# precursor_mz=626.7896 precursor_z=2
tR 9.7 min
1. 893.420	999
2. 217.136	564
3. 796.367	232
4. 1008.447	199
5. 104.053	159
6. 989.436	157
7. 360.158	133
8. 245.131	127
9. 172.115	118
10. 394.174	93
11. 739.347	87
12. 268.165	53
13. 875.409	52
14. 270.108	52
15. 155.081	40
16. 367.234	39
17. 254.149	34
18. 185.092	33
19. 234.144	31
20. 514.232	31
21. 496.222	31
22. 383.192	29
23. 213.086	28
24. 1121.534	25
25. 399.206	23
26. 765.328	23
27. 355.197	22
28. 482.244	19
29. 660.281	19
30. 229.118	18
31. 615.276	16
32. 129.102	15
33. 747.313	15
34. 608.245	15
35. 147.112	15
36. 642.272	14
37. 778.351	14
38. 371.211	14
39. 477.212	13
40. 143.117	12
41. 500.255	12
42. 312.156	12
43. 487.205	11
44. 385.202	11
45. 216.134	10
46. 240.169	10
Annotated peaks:
147.112 → y1
234.144 → y2
394.174 → y3
739.347 → y6
796.367 → y7
893.420 → y8
1008.447 → y9
1121.534 → y10
245.131 → b2
360.158 → b3
514.232 → b5
129.102 → y1-18
216.134 → y2-18
477.212 → y4-18
778.351 → y7-18
875.409 → y8-18
496.222 → b5-18
217.136 → a2
155.081 → internal PG
185.092 → internal DP-28
213.086 → internal DP
229.118 → internal LD
268.165 → internal PGL
270.108 → internal DPG
383.192 → internal LDPG
399.206 → internal PGLM
500.255 → internal PGLMT
660.281 → internal PGLMTC(cam)
104.053 → imm. M
Top hit: MLDPGLMTC(cam)SK 99%
Modifications: carbamidomethylation on C9; Formula: C51H89N13O17S3; Theoretical neutral mass: 1251.5662 Da; Error: -1.2 ppm; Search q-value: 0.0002

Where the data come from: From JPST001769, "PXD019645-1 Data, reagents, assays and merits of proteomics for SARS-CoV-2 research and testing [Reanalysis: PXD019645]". Cleaved with trypsin. Spectrometer: Orbitrap Fusion Lumos.